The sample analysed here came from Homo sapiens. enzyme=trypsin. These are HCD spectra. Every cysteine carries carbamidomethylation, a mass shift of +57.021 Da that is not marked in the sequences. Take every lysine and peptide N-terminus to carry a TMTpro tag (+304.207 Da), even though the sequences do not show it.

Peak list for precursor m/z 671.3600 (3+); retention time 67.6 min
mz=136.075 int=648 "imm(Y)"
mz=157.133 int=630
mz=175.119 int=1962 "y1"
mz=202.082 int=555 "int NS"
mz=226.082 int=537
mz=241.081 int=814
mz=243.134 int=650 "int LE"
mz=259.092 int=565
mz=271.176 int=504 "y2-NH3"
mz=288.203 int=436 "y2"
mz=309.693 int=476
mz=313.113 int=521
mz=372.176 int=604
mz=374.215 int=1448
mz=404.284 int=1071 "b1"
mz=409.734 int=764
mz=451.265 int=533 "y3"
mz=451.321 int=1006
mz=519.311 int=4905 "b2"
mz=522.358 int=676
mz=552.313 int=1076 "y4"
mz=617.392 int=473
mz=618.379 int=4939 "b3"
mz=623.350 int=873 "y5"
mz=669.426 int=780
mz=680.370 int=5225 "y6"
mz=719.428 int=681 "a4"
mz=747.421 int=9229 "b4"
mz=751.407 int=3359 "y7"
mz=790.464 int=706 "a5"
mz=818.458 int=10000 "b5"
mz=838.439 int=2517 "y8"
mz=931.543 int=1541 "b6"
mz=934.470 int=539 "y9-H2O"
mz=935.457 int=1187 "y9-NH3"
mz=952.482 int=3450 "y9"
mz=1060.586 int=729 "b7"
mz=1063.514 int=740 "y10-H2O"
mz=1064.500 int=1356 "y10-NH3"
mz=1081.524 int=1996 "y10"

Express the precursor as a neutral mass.
Neutral mass: 2011.058 Da; formula: (m/z − 1.00728) × 3.

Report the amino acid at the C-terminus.
Arginine [R].

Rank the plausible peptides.
VDVEALENSAGATYIR
How sure: 99%

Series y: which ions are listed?
y1, y2, y3, y4, y5, y6, y7, y8, y9 and y10.

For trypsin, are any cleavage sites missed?
No site was missed.